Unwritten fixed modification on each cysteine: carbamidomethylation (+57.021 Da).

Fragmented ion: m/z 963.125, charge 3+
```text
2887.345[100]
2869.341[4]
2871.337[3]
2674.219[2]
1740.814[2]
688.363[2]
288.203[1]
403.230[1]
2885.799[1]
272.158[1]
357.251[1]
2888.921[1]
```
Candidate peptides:
1) TLGLYGKDQQEAALVDMVNDGVEDLR and a potassium ion in place of a proton (+37.956 Da), position not fixed by the fragments [40%]
Fragment ions: 272.158 = b3, 288.203 = y2, 403.230 = y3, 688.363 = y6, 1740.814 = b16, 2887.345 = precursor

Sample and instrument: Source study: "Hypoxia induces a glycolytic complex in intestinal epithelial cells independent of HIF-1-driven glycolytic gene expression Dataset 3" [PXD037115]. The sample material stems from Homo sapiens. The sample: strain: Caco-2; material: cells. enzyme=trypsin. Mass spectrometer used: Q Exactive. Charge deconvolution was applied to those fragments whose charge was readable.